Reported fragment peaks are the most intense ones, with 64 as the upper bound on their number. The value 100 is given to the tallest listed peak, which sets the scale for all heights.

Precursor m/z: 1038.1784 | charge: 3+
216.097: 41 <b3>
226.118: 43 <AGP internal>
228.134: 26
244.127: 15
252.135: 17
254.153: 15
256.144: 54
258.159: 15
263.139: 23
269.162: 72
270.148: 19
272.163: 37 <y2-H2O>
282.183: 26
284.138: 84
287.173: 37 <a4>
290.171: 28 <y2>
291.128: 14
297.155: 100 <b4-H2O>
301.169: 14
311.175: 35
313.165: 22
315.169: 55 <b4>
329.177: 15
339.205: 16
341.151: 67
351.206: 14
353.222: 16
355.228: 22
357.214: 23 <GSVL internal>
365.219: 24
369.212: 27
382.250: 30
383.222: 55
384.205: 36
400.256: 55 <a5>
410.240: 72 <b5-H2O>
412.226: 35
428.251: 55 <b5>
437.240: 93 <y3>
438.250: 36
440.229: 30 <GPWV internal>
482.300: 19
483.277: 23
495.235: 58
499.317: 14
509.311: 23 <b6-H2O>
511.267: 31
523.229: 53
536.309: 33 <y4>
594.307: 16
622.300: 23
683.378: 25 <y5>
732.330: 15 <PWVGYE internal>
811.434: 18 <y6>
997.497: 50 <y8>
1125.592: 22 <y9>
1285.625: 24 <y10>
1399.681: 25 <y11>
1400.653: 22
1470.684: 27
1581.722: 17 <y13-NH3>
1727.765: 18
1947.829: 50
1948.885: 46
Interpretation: AGSVLVQAGPWVGYEQANC[Carbamidomethyl]KGEQFVFE[Methyl]K, tentative, 40% / something else, tentative, 60%

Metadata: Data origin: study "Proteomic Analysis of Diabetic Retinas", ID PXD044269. Biological source: Mus musculus. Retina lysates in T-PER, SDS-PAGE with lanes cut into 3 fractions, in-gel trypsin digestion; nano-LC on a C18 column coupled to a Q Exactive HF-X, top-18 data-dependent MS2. Recorded for this sample: strain: C57BL/6J; material: retina; extract: global proteome (no glycan enrichment). Protein cleavage by trypsin. Fragmentation was done with HCD.